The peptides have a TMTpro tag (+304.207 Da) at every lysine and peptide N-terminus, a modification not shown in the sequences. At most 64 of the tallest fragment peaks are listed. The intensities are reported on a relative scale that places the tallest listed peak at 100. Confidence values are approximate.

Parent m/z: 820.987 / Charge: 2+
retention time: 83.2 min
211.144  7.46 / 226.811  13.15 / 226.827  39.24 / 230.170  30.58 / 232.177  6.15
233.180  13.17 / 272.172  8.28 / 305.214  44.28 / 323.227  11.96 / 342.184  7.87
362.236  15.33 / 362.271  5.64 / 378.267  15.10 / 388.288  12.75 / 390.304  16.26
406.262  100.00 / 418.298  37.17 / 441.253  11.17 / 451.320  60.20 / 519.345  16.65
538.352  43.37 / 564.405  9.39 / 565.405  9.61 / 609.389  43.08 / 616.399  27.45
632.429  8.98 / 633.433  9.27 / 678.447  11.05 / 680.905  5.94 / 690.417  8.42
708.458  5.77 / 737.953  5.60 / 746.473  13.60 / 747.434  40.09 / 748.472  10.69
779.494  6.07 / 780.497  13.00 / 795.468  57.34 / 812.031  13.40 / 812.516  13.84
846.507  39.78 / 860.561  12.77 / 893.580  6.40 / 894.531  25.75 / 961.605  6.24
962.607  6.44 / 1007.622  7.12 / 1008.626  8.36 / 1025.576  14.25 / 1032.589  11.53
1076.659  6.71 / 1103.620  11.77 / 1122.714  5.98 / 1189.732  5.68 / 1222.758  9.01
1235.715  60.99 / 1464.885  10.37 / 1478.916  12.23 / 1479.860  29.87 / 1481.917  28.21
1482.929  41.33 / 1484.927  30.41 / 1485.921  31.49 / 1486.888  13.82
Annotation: 451.320 (y1 +K), 538.352 (y2 +S), 609.389 (y3 +A), 795.468 (y4 +W), 894.531 (y5 +V), 1025.576 (y6 +M), 1235.715 (y8 +PL), 406.262 (b1 +T), 616.399 (b3 +PL), 747.434 (b4 +M), 846.507 (b5 +V), 1032.589 (b6 +W), 1103.620 (b7 +A), 378.267 (a1), 211.144 (int. PL), 342.184 (int. PLM), 441.253 (int. PLMV), 305.214 (cleaved tag)
Peptide call: TPLMVWASK
Estimated confidence: confident
Theoretical neutral mass: 1639.9617 Da
Source protein: Serine aminopeptidase S33 domain-containing protein (Bd0878, Q6MPH6)

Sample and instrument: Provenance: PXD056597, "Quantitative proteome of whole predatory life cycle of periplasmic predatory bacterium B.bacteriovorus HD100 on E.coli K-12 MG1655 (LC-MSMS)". Sample from Bdellovibrio bacteriovorus HD100. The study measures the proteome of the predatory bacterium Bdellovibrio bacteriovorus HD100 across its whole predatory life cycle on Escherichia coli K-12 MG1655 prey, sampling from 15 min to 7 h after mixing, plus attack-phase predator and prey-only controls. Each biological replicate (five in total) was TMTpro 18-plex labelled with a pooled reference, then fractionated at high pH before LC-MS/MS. Digestion: trypsin. Spectra were acquired on Orbitrap Fusion Lumos.